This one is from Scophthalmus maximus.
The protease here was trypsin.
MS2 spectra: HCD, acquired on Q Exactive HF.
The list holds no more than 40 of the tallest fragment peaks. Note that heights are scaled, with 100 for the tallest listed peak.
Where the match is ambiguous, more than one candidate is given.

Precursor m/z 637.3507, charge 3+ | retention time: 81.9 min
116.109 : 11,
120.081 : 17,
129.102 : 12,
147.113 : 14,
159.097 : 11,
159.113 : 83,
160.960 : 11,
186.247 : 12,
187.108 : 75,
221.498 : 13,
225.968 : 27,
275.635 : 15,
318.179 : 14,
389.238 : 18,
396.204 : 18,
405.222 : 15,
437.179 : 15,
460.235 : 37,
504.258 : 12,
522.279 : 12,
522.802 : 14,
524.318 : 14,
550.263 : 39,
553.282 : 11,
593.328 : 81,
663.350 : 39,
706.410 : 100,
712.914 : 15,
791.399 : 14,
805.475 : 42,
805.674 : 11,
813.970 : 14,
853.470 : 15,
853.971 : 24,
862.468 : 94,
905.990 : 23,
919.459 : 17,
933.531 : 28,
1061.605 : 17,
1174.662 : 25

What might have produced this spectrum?
VSPSDHLIQQVLGFLEK
Confidence: 0.99

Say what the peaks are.
706.410 (y6) | 862.468 (y15^2) | 159.113 (a2) | 593.328 (y5) | 187.108 (b2) | 805.475 (y7) | 550.263 (internal-PSDHL) | 933.531 (y8) | 1174.662 (y10) | 853.971 (y15-NH3^2) | 905.990 (y16^2) | 389.238 (y3) | 1061.605 (y9) | 120.081 (imm(F)) | 437.179 (internal-PSDH) | 712.914 (y12^2) | 853.470 (y15-H2O^2) | 318.179 (internal-LGF) | 147.113 (y1) | 129.102 (y1-H2O) | 553.282 (b10^2)

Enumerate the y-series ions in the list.
y1, y3, y5, y6, y7, y8, y9, y10, y12, y15 and y16.

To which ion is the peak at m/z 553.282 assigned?
mz=553.282; ion=b10^2; description=the first 10 residues (VSPSDHLIQQ), charge 2+